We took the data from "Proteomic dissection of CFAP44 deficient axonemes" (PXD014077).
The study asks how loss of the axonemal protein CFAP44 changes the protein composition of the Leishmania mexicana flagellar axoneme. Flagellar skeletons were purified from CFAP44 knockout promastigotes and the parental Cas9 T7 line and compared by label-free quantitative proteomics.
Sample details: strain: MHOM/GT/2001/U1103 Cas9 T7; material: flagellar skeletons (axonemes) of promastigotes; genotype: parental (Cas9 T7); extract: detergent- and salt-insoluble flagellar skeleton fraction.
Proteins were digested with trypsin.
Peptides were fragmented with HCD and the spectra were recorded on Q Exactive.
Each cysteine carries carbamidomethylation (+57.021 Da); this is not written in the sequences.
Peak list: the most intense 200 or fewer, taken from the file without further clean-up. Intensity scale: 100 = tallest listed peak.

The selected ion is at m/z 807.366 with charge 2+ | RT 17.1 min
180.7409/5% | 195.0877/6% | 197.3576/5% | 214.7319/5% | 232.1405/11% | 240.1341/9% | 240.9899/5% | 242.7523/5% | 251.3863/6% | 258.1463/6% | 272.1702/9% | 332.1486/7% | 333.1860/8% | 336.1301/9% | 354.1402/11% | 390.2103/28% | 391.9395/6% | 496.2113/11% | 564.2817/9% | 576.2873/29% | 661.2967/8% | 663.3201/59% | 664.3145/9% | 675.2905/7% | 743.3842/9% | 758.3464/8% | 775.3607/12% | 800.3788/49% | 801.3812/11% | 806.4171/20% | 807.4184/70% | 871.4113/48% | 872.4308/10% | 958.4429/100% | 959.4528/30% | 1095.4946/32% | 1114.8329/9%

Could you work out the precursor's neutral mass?
1612.717 Da. Working: subtract the proton mass 1.00728 from the m/z, then multiply by 2.

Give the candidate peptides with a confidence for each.
LSGM[Oxidation]NHSAHSWGTGR
Probability: 99%

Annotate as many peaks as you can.
232.1405 -> y2, 240.1341 -> b3-H2O, 258.1463 -> b3, 333.1860 -> y3, 390.2103 -> y4, 576.2873 -> y5, 663.3201 -> y6, 775.3607 -> p-CH4SO 2+, 800.3788 -> y7, 801.3812 -> y7 isotope, 871.4113 -> y8, 958.4429 -> y9, 959.4528 -> y9 isotope, 1095.4946 -> y10

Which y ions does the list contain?
y2, y3, y4, y5, y6, y7, y8, y9 and y10.

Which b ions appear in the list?
b3.